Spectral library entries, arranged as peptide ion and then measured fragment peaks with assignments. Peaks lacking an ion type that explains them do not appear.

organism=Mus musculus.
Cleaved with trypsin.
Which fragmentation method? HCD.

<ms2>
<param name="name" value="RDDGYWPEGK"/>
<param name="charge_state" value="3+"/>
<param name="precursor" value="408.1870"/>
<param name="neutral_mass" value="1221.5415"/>
<mz>102.055 129.102 130.086 136.076 147.113 159.092 204.134 215.618 227.102 284.123 315.166 333.177 387.161 430.230 444.184 579.253 607.248 616.309</mz>
<intensity>15 44 16 51 52 100 25 14 10 5 8 9 7 50 28 39 55 8</intensity>
<label>"Imm-E" "y1-H2O" "y1-NH3" "Imm-Y" "y1" "Imm-W" "y2" "y4^2+" "int. PE" "int. PEG" "y3-H2O" "y3" "b3" "y4" "b4" "a5" "b5" "y5"</label>
</ms2>
Est. probability: 99%

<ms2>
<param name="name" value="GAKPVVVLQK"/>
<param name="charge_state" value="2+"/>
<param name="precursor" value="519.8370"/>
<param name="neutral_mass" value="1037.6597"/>
<mz>72.081 84.045 84.081 86.097 101.071 129.102 130.086 147.113 257.161 258.145 296.196 388.256 395.264 455.807 508.351 586.391 782.513</mz>
<intensity>11 3 12 8 5 100 6 11 3 5 4 4 4 3 4 4 24</intensity>
<label>"Imm-V" "Imm-Q-NH3" "Imm-K-NH3" "Imm-L/I" "a2" "y1-H2O" "y1-NH3" "y1" "b3" "y2-NH3" "int. PVV" "y3" "int. PVVV" "y8^2+" "int. PVVVL" "y5" "y7"</label>
</ms2>
Est. probability: 99%